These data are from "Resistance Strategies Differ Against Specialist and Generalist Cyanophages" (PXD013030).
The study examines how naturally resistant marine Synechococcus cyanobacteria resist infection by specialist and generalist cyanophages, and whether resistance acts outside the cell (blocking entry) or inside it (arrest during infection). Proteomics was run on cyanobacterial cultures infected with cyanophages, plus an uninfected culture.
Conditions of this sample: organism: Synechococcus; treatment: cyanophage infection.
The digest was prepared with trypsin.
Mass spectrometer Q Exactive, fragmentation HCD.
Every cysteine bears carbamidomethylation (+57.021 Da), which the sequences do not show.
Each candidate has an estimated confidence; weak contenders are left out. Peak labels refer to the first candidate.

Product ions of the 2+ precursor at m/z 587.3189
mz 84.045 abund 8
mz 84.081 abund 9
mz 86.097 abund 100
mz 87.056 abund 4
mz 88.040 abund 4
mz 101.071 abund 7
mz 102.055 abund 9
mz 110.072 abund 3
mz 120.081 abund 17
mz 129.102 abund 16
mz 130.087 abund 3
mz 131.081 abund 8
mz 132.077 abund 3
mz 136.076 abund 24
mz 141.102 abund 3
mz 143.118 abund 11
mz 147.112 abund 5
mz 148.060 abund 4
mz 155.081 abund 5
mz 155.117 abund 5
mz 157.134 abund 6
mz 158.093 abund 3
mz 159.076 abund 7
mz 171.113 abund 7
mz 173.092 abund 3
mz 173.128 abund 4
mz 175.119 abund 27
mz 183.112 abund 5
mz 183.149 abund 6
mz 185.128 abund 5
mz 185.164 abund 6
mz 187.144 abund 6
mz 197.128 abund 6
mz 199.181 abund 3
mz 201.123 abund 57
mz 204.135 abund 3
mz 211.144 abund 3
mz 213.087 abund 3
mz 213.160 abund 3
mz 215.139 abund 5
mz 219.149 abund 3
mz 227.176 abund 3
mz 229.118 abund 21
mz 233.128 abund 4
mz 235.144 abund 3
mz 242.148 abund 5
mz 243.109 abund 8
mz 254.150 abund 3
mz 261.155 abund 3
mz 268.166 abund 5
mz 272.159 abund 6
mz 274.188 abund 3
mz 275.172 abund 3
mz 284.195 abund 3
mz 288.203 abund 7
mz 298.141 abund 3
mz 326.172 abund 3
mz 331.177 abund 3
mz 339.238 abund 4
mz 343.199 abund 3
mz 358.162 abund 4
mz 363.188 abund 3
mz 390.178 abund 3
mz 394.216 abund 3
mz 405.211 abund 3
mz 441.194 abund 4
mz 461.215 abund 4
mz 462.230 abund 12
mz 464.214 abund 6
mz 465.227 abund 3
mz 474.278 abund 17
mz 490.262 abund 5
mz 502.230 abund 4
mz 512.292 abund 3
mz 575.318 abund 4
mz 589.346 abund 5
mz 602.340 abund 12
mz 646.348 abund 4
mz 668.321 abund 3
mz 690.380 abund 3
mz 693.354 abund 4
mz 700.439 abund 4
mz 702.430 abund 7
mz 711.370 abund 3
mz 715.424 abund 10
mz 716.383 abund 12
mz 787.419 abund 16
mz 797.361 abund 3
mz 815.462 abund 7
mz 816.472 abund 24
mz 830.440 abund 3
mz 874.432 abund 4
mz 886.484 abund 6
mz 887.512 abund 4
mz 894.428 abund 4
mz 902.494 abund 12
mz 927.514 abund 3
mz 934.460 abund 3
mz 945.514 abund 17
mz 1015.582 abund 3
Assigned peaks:
175.119  y1 +R
288.203  y2 +L
474.278  y3 +W
602.340  y4 +Q
715.424  y5 +L
816.472  y6 +T
945.514  y7 +E
229.118  b2 +DL
358.162  b3 +E
158.093  y1-NH3
441.194  b4-H2O
88.040  a1
201.123  a2
187.144  internal TL-CO
197.128  internal TL-H2O
215.139  internal TL
242.148  internal LQ
343.199  internal TLQ
84.045  E-H2O immonium
86.097  L/I immonium
101.071  Q immonium
102.055  E immonium
Proposed peptide: DLETLQWLR - high
Formula: C53H84N14O16 | Mass error: +3.6 ppm | Explained intensity: 47% | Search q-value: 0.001 | Stretches of unproven order: D1-L2